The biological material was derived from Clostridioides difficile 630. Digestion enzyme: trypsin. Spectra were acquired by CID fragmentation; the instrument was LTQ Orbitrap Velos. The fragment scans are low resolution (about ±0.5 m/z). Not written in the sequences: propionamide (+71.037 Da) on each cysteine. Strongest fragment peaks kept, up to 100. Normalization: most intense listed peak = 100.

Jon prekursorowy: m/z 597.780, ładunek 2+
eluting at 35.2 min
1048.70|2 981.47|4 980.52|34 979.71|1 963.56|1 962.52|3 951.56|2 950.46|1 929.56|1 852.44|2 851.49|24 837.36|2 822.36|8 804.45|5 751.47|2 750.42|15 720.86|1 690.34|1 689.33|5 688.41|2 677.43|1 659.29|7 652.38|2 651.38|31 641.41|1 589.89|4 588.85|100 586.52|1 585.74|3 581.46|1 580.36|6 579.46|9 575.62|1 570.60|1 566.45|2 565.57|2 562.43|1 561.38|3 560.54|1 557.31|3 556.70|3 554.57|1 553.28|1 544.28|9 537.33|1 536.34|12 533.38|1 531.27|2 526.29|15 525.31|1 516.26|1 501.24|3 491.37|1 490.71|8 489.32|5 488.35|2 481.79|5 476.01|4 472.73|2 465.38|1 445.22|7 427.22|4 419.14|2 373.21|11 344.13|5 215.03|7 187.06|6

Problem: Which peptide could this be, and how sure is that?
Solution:
1. DVETVDYPEK	almost certain, 99%

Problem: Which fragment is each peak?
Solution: 187.06 [a2]; 215.03 [b2]; 344.13 [b3]; 373.21 [y3]; 427.22 [b4-H2O]; 445.22 [b4]; 481.79 [y8-H2O(2+)]; 490.71 [y8(2+)]; 526.29 [b5-H2O]; 536.34 [y4]; 537.33 [y4 iso1]; 544.28 [b5]; 588.85 [precursor-H2O(2+)]; 651.38 [y5]; 652.38 [y5 iso1]; 659.29 [b6]; 750.42 [y6]; 751.47 [y6 iso1]; 804.45 [b7-H2O]; 822.36 [b7]; 851.49 [y7]; 852.44 [y7 iso1]; 962.52 [y8-H2O]; 963.56 [y8-H2O iso1]; 980.52 [y8]; 981.47 [y8 iso1]